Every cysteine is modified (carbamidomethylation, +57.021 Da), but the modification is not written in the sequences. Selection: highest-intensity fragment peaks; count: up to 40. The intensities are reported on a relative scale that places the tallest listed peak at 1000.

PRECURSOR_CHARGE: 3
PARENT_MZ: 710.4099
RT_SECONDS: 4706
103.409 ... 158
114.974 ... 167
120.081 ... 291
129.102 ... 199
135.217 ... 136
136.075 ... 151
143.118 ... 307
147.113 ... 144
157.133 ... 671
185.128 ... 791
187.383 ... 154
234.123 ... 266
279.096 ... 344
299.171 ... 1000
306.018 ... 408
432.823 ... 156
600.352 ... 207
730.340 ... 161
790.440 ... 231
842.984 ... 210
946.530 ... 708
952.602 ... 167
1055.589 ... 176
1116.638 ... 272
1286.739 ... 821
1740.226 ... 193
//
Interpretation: LANFGGLAVGLGLGVLAEMAKK, 0.90
Protein match: Atypical kinase COQ8B, mitochondrial (COQ8B, Q96D53)
Protein's organism: Homo sapiens
Neutral mass: 2128.208 Da
Order taken from the database: L1-A2, F4-V9, G10-L11, G12-L13, G14-V15, L16-K21
Fragment assignments: Imm-F at 120.081, y1-H2O at 129.102, y1 at 147.113, a2 at 157.133, b2 at 185.128, b3 at 299.171, y7 at 790.440, y9 at 946.530, y11 at 1116.638, y13 at 1286.739

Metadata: Organism: Homo sapiens. Recorded for this sample: run type: fraction series; material: kidney cortex biopsy, pooled; fraction: gel slice 13. Proteolysis: trypsin. Acquisition instrument: Q Exactive HF.